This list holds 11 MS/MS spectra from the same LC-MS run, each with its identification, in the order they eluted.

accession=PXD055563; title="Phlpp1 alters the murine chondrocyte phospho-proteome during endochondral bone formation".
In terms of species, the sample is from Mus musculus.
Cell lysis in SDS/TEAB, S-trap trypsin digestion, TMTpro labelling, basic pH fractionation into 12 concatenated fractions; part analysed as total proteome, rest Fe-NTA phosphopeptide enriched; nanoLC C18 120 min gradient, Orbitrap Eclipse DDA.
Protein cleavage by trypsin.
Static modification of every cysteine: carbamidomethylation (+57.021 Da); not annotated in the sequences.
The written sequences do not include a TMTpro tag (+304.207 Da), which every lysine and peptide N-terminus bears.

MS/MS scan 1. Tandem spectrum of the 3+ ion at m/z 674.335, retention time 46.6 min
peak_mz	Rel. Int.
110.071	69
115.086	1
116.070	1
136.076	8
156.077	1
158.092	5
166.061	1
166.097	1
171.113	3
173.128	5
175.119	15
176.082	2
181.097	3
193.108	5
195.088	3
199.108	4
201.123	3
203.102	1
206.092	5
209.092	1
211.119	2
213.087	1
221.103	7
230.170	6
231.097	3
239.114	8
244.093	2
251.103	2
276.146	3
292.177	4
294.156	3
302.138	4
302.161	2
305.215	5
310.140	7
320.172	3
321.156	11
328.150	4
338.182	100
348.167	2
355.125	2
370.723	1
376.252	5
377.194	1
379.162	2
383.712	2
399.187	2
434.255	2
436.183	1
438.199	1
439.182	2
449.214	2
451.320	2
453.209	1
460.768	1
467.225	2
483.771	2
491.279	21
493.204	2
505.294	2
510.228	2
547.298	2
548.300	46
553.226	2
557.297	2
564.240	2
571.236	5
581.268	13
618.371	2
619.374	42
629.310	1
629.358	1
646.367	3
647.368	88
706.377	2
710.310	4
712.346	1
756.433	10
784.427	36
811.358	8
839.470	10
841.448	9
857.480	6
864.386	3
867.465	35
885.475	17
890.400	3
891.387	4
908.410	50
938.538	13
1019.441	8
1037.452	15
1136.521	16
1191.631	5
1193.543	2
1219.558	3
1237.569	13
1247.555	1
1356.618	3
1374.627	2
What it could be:
#1 ADGVHTVEPTEAGDYR (99%)
Formula: C80[13C]7H134N22[15N]2O31; Calculated mass: 2019.9822 Da
Peak annotations:
imm(H)	110.071
imm(Y)	136.076
y(1)-NH3	158.092
int(PT-CO)	171.113
int(TV-CO)	173.128
y(1)	175.119
int(PT-H2O)	181.097
int(PT)	199.108
int(TV)	201.123
int(TE-CO)	203.102
int(HT-CO)	211.119
int(TE-H2O)	213.087
int(HT-H2O)	221.103
int(TE)	231.097
int(HT)	239.114
int(AGD)	244.093
int(GVH)	294.156
whole tag	305.215
int(EPT-H2O)	310.140
y(2)-H2O	320.172
y(2)-NH3	321.156
int(EPT)	328.150
y(2)	338.182
b(1)	376.252
b(5)-H2O 2+	383.712
int(PTEA)	399.187
y(3)-NH3	436.183
y(3)	453.209
int(HTVE)	467.225
b(7)-H2O 2+	483.771
b(2)	491.279
y(4)-NH3	493.204
y(4)	510.228
b(3)	548.300
b(8) 2+	557.297
y(5)-NH3	564.240
int(PTEAGD)	571.236
y(5)	581.268
a(4)	619.374
b(4)-H2O	629.358
b(4)	647.368
y(6)	710.310
a(5)	756.433
b(5)	784.427
y(7)	811.358
a(6)	857.480
b(6)-H2O	867.465
b(6)	885.475
y(8)-H2O	890.400
y(8)-NH3	891.387
y(8)	908.410
y(9)-H2O	1019.441
y(9)	1037.452
y(10)	1136.521
y(11)-H2O	1219.558
y(11)	1237.569
y(12)-H2O	1356.618
y(12)	1374.627

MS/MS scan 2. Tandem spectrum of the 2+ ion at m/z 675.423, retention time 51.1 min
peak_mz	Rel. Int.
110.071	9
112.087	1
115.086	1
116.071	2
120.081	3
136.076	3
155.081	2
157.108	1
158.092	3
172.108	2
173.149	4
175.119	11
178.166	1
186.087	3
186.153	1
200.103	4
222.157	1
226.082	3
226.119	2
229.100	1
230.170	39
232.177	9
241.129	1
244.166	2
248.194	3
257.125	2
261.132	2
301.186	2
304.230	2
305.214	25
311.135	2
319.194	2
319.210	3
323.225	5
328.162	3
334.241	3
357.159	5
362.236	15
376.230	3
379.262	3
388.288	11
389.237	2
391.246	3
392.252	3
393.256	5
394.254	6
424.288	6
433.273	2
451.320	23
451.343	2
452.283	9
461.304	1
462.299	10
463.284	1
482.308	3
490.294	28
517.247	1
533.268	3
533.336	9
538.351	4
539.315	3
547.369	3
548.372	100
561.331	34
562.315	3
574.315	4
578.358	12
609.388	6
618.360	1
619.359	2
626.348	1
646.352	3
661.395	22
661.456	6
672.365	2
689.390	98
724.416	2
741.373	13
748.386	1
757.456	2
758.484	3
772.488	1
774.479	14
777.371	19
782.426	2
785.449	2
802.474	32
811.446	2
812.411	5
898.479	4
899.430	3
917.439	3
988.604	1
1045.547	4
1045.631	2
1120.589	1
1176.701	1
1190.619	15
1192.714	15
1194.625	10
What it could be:
#1 GQAQIPK (95%)
Formula: C48[13C]14H106N12[15N]4O16; Calculated mass: 1348.8324 Da
Peak annotations:
int(QA-CO)	172.108
int(QA)	200.103
whole tag	305.214
int(QAQ)	328.162
a(1)	334.241
b(1)	362.236
y(1)	451.320
a(2)	462.299
b(2)	490.294
a(3)	533.336
y(2)	548.372
b(3)	561.331
a(4)	661.395
y(3)	661.456
b(4)-NH3	672.365
b(4)	689.390
y(4)-NH3	772.488
a(5)	774.479
b(5)-NH3	785.449
b(5)	802.474
y(6)	988.604
Likely also present: FSSDASK/2 at m/z 675.38, with y(2) 538.351, b(2) 539.315, y(3) 609.388, b(3) 626.348, y(4) 724.416, b(4) 741.373, y(5) 811.446, b(5) 812.411, y(6) 898.479

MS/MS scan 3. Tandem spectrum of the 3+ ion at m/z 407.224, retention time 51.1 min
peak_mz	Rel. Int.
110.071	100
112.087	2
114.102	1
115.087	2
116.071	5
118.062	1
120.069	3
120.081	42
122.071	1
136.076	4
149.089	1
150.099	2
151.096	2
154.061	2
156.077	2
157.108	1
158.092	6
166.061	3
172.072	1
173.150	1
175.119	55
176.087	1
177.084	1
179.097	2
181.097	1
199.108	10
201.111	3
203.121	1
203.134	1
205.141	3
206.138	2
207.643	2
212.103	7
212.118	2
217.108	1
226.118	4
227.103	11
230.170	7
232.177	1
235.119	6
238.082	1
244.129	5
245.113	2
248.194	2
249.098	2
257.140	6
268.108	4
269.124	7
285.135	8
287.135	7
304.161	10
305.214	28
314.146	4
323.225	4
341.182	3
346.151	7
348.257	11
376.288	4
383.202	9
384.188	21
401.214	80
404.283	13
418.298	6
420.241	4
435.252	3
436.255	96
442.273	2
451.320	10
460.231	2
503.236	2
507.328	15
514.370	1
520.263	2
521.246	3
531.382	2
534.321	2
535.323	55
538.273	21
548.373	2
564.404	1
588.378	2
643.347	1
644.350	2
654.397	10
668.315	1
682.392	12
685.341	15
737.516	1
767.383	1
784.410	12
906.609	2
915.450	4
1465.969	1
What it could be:
#1 MVFHPER (99%)
Formula: C49[13C]7H87N13[15N]2O13S; Calculated mass: 1218.6504 Da
Peak annotations:
imm(H)	110.071
imm(R-NH3)	112.087
imm(F)	120.081
y(1)-H2O	157.108
y(1)-NH3	158.092
y(1)	175.119
int(PE-CO)	199.108
y(3) 2+	201.111
int(PE)	227.103
int(HP)	235.119
int(FH-CO)	257.140
int(FH)	285.135
y(2)-NH3	287.135
y(2)	304.161
whole tag	305.214
y(3)-H2O	383.202
y(3)-NH3	384.188
y(3)	401.214
b(1)	436.255
a(2)	507.328
y(4)-H2O	520.263
y(4)-NH3	521.246
b(2)	535.323
y(4)	538.273
a(3)	654.397
y(5)-NH3	668.315
b(3)	682.392
y(5)	685.341
y(6)-NH3	767.383
y(6)	784.410

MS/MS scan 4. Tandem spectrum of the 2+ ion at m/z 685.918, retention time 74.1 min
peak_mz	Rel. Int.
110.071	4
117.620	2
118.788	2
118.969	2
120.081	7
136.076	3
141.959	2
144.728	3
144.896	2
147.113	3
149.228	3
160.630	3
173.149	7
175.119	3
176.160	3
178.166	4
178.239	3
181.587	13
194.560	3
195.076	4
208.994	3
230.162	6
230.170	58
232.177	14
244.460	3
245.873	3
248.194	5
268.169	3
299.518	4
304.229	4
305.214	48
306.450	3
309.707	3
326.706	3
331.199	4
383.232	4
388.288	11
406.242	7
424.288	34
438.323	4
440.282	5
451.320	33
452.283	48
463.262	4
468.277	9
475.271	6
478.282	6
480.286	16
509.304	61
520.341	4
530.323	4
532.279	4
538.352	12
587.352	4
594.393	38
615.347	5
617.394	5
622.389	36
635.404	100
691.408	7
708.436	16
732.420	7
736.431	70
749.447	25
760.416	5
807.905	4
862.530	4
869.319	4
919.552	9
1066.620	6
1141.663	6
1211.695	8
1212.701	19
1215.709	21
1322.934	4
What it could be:
#1 FGLNPSK (99%)
Formula: C51[13C]14H105N11[15N]4O16; Calculated mass: 1369.8215 Da
Peak annotations:
imm(F)	120.081
whole tag	305.214
a(1)	424.288
y(1)	451.320
b(1)	452.283
b(2)	509.304
y(2)-H2O	520.341
y(2)	538.352
a(3)	594.393
y(3)-H2O	617.394
b(3)	622.389
y(3)	635.404
a(4)	708.436
y(4)-NH3	732.420
b(4)	736.431
y(4)	749.447
y(5)	862.530
y(6)	919.552

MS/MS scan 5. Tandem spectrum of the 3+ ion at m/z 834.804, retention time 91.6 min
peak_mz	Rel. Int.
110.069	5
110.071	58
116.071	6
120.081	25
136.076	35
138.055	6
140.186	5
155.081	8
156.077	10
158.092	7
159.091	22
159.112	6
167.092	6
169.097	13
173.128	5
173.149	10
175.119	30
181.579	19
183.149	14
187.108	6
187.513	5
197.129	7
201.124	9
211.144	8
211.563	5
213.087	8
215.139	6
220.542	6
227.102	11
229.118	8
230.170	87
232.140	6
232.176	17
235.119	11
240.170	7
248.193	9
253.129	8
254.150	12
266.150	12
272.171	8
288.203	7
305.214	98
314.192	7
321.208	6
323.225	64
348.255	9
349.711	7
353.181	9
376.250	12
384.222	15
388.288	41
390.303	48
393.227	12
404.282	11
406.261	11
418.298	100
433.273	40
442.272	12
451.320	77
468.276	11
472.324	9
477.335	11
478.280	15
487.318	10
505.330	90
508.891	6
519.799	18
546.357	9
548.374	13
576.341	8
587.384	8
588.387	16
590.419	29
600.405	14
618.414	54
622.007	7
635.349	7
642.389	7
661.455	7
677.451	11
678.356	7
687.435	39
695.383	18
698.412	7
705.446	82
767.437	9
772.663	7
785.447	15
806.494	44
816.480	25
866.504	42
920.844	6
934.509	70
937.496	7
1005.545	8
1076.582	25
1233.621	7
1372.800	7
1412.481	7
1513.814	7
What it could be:
#1 QPPASVATLASVAAPAAPPASAPR (90%)
Formula: C105[13C]7H185N29[15N]2O33; Calculated mass: 2501.3927 Da
Peak annotations:
y(1)-NH3	158.092
y(1)	175.119
y(2)	272.171
whole tag	305.214
b(1)	433.273
y(7)-NH3	678.356
y(7)	695.383
b(4)	698.412
b(5)-H2O	767.437
b(5)	785.447
b(6)-H2O	866.504
y(10)	934.509
y(11)	1005.545
y(12)	1076.582

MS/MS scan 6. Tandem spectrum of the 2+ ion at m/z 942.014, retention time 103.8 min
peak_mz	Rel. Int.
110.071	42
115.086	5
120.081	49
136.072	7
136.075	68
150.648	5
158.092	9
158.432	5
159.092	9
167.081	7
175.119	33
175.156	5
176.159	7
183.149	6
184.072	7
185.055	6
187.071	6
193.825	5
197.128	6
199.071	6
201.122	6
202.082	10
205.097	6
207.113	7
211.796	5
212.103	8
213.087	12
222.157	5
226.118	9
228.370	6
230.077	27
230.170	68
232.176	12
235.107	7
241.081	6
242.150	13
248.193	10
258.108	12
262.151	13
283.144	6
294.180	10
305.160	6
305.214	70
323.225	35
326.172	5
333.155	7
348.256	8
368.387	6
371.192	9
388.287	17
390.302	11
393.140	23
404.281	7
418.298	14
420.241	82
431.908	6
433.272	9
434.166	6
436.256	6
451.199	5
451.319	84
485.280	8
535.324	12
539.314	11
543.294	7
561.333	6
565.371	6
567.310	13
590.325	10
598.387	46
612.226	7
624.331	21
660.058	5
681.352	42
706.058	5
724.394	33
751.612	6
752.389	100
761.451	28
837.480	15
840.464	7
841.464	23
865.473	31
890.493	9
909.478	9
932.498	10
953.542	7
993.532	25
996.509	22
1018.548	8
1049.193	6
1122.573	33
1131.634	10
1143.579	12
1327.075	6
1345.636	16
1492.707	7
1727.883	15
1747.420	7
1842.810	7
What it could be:
#1 DFGGAIQEYFK (99%)
Formula: C76[13C]14H133N15[15N]4O24; Calculated mass: 1882.0122 Da
Peak annotations:
imm(F)	120.081
imm(Y)	136.075
int(FG)	205.097
int(IQ)	242.150
int(QE)	258.108
whole tag	305.214
int(FGGA)	333.155
int(IQE)	371.192
b(1)	420.241
y(1)	451.319
a(2)	539.314
b(2)	567.310
y(2)	598.387
b(3)	624.331
b(4)	681.352
a(5)	724.394
b(5)	752.389
y(3)	761.451
a(6)	837.480
b(6)	865.473
y(4)	890.493
b(7)	993.532
y(5)	1018.548
b(8)	1122.573
y(6)	1131.634

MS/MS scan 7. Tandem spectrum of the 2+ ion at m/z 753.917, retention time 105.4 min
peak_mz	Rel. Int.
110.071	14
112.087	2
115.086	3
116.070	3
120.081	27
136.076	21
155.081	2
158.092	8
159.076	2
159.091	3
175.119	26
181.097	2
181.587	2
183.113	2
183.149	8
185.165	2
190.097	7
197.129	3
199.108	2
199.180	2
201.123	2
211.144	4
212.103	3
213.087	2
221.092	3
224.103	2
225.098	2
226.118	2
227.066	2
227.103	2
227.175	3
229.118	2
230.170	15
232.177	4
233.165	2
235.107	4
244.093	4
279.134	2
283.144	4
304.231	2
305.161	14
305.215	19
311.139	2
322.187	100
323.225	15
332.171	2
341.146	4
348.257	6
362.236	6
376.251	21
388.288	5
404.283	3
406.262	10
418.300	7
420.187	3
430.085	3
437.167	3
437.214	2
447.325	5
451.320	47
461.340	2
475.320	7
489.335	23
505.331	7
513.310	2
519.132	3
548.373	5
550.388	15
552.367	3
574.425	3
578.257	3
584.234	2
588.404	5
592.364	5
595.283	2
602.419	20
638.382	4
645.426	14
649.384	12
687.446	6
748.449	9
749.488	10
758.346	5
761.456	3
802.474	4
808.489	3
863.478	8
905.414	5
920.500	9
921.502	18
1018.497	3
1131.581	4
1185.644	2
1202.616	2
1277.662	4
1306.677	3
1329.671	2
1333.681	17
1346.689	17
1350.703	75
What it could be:
#1 ALLFYGTDFR (99%)
Formula: C66[13C]7H108N14[15N]2O18; Calculated mass: 1505.8203 Da
Peak annotations:
imm(R-NH3)	112.087
imm(F)	120.081
imm(Y)	136.076
y(1)-NH3	158.092
y(1)	175.119
y(2)-NH3	305.161
whole tag	305.215
y(2)	322.187
a(1)	348.257
b(1)	376.251
y(3)-NH3	420.187
int(YGTD)	437.167
y(3)	437.214
a(2)	461.340
b(2)	489.335
a(3)	574.425
y(5)-NH3	578.257
y(5)	595.283
b(3)	602.419
b(4)	749.488
y(6)	758.346
y(7)	905.414
y(8)	1018.497
y(9)	1131.581
b(8)	1185.644

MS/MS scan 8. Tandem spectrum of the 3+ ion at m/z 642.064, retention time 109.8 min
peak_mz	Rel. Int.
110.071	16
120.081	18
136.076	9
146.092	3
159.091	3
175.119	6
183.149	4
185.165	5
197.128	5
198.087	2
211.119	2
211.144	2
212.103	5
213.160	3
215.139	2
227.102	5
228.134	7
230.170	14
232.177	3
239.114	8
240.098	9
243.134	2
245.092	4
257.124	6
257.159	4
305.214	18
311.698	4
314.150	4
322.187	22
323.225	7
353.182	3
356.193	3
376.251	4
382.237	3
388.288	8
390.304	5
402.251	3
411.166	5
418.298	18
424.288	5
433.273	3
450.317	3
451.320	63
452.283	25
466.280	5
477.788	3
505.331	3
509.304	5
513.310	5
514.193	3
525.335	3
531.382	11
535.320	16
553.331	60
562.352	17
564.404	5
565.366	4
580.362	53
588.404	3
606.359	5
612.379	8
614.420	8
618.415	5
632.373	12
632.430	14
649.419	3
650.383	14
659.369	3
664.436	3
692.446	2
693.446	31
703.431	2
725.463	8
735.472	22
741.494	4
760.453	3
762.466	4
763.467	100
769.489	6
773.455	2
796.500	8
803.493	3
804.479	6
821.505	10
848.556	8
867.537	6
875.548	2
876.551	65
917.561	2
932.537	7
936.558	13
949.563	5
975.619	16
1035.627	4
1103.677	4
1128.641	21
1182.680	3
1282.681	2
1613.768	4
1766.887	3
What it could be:
#1 FTPILVQQLEK (99%)
Formula: C78[13C]14H152N16[15N]4O23; Calculated mass: 1923.1690 Da
Peak annotations:
imm(F)	120.081
int(PI-CO)	183.149
int(LV-CO)	185.165
int(PI)	211.144
int(LV)	213.160
int(LE-CO)	215.139
int(VQ)	228.134
int(LE)	243.134
int(QQ)	257.124
whole tag	305.214
int(VQQ)	356.193
y(4)-H2O 2+	402.251
a(1)	424.288
y(1)	451.320
b(1)	452.283
y(5)-H2O 2+	466.280
a(2)	525.335
b(2)-H2O	535.320
b(2)	553.331
y(2)-H2O	562.352
y(2)	580.362
b(3)-H2O	632.373
b(3)	650.383
y(3)	693.446
a(4)	735.472
b(4)	763.467
y(4)-H2O	803.493
y(4)-NH3	804.479
y(4)	821.505
a(5)	848.556
b(5)	876.551
y(5)-NH3	932.537
y(5)	949.563
b(6)	975.619
b(7)	1103.677

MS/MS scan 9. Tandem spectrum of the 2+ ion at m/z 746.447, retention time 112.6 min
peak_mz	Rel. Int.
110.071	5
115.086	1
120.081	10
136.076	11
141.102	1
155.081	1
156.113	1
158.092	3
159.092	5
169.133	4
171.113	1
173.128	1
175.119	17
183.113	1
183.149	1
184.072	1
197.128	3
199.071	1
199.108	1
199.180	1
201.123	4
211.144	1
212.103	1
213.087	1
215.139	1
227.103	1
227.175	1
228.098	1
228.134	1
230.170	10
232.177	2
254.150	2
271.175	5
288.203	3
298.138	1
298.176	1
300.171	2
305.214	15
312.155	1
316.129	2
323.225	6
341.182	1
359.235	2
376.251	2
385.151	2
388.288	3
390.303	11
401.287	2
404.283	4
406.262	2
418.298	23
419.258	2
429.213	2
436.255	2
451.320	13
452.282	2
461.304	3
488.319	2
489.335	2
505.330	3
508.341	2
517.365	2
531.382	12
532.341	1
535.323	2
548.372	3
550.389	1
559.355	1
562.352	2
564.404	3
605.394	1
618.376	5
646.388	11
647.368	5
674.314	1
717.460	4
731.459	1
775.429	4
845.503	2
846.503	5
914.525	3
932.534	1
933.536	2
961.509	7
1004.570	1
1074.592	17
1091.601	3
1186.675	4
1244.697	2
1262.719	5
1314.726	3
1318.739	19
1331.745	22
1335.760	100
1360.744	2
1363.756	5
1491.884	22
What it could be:
#1 ILWESASLLR (99%)
Formula: C63[13C]7H115N15[15N]2O18; Calculated mass: 1490.8782 Da
Peak annotations:
y(1)-NH3	158.092
imm(W)	159.092
y(1)	175.119
y(2)-NH3	271.175
y(2)	288.203
whole tag	305.214
a(1)	390.303
y(3)	401.287
b(1)	418.298
int(LWE)	429.213
y(4)	488.319
b(2)	531.382
y(5)	559.355
y(6)	646.388
b(3)	717.460
y(7)	775.429
b(4)	846.503
b(5)	933.536
y(8)	961.509
b(6)	1004.570
y(9)	1074.592
b(7)	1091.601
b(8)-H2O	1186.675
p	1491.884

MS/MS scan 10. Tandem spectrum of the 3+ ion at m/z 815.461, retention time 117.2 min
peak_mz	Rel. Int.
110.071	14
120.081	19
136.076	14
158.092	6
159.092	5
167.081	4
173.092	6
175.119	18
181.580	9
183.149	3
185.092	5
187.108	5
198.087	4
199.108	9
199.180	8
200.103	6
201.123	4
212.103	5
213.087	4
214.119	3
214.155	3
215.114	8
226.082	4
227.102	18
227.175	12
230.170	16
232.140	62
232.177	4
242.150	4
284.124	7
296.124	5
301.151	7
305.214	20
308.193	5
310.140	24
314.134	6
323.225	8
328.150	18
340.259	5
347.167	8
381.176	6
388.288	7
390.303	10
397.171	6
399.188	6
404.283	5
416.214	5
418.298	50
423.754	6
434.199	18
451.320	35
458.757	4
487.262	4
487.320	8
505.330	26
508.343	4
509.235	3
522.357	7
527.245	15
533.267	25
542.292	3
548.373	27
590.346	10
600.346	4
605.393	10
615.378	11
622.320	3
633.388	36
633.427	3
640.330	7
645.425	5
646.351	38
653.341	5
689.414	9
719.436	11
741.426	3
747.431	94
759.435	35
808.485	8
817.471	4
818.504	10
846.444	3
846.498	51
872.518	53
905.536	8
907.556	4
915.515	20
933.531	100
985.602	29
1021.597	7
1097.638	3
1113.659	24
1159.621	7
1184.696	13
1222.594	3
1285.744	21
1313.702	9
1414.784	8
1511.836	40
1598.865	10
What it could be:
#1 LSQNVSPETAQLLLIVSDGR (99%)
Formula: C100[13C]7H183N27[15N]2O35; Calculated mass: 2443.3607 Da
Peak annotations:
y(1)-NH3	158.092
int(SP-H2O)	167.081
int(TA)	173.092
y(1)	175.119
int(SP)	185.092
int(VS)	187.108
int(PE-CO)	199.108
int(LL-CO)	199.180
int(AQ)	200.103
int(NV)	214.119
int(QL-CO)	214.155
y(2)-NH3	215.114
int(PE)	227.102
int(LL)	227.175
y(2)	232.140
int(QL)	242.150
int(SPE-H2O)	296.124
int(NVS)	301.151
whole tag	305.214
int(PET-H2O)	310.140
int(SPE)	314.134
int(PET)	328.150
int(LLL)	340.259
y(3)	347.167
a(1)	390.303
int(PETA)	399.188
b(1)	418.298
y(4)	434.199
b(2)-H2O	487.320
b(2)	505.330
int(PETAQ)	527.245
y(5)	533.267
a(3)	605.393
b(3)-H2O	615.378
b(3)	633.388
int(PETAQL)	640.330
y(6)	646.351
a(4)	719.436
y(7)-H2O	741.426
b(4)	747.431
y(7)	759.435
a(5)	818.504
b(5)	846.498
y(8)	872.518
a(6)	905.536
b(6)-H2O	915.515
b(6)	933.531
y(9)	985.602
y(10)	1113.659
b(8)	1159.621
y(11)	1184.696
y(12)	1285.744
b(10)-H2O	1313.702
y(13)	1414.784
y(14)	1511.836
y(15)	1598.865

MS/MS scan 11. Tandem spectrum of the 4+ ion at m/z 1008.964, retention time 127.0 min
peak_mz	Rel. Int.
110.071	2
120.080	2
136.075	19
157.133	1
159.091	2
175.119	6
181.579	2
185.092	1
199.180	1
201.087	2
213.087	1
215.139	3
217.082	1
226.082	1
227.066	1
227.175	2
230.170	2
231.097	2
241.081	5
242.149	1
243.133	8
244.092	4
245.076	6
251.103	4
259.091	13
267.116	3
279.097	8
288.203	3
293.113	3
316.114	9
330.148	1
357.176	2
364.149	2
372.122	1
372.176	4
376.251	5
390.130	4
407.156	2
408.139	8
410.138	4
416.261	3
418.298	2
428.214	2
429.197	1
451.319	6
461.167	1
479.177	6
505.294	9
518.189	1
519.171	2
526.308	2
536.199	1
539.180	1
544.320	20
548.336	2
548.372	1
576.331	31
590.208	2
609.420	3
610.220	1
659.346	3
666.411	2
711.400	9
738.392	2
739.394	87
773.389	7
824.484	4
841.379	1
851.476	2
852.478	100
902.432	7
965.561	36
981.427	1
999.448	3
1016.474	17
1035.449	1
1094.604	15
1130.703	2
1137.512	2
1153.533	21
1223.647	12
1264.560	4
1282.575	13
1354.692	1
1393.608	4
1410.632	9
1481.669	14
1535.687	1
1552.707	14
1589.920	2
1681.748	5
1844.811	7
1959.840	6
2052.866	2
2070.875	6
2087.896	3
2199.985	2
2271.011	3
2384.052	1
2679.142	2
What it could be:
#1 AEAYLIEEMYDEAIQDYEAAQEHNENDQQIR (99%)
Formula: C166[13C]7H259N43[15N]2O64S; Calculated mass: 4031.8292 Da
Peak annotations:
imm(H)	110.071
imm(Y)	136.075
y(1)	175.119
int(LI-CO)	199.180
int(EA)	201.087
int(IE-CO)	215.139
int(DE-CO)	217.082
int(DE-H2O)	227.066
int(LI)	227.175
int(EE-CO)	231.097
int(EE-H2O)	241.081
int(IQ)	242.149
int(IE)	243.133
int(QD)	244.092
int(DE)	245.076
int(YD-CO)	251.103
int(EE)	259.091
int(YD)	279.097
y(2)	288.203
int(YE)	293.113
int(DEA)	316.114
int(IQD)	357.176
int(EAY)	364.149
int(EEM-H2O)	372.122
int(IEE)	372.176
b(1)	376.251
int(EEM)	390.130
int(QDY)	407.156
int(YDE)	408.139
int(MYD)	410.138
y(3)	416.261
int(AIQD)	428.214
int(DEAI)	429.197
int(YDEA)	479.177
b(2)	505.294
y(4)-H2O	526.308
int(QDYE)	536.199
int(EMYD)	539.180
y(4)	544.320
a(3)	548.336
b(3)	576.331
y(5)	659.346
a(4)	711.400
b(4)	739.394
y(6)	773.389
a(5)	824.484
y(14) 2+	841.379
b(5)	852.478
y(7)	902.432
b(6)	965.561
y(8)-NH3	999.448
y(8)	1016.474
y(17)-H2O 2+	1035.449
b(7)	1094.604
y(9)	1153.533
b(8)	1223.647
y(10)-H2O	1264.560
y(10)	1282.575
b(9)	1354.692
y(11)-NH3	1393.608
y(11)	1410.632
y(12)	1481.669
y(13)-NH3	1535.687
y(13)	1552.707
y(14)	1681.748
y(15)	1844.811
y(16)	1959.840
y(17)-NH3	2070.875
y(17)	2087.896
y(20)-NH3	2384.052
y(22)	2679.142